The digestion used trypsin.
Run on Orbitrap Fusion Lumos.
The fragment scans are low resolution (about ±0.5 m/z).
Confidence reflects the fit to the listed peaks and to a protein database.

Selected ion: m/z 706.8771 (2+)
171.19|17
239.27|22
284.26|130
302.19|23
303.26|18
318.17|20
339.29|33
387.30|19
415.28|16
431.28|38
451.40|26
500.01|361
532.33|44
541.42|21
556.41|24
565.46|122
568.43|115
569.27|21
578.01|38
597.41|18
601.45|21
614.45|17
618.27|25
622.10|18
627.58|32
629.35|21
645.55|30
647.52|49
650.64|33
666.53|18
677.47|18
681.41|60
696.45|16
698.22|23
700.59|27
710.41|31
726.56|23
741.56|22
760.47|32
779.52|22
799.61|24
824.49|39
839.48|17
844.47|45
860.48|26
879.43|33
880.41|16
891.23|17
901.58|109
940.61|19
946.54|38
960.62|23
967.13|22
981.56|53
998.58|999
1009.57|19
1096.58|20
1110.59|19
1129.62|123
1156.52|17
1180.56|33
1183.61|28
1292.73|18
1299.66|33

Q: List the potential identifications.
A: IGIMPGYIHQAGR (high, 99%)

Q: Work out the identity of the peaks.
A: 171.19 [b2+], 284.26 [b3+], 415.28 [b4+], 431.28 [y4+], 451.40 [y8++], 500.01 [y9++], 541.42 [a6+], 565.46 [y10++], 568.43 [y5+], 681.41 [y6+], 844.47 [y7+], 901.58 [y8+], 981.56 [y9-NH3+], 998.58 [y9+], 1110.59 [b10+], 1129.62 [y10+], 1299.66 [y12+]

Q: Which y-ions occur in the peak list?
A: y4, y5, y6, y7, y8, y9, y10 and y12.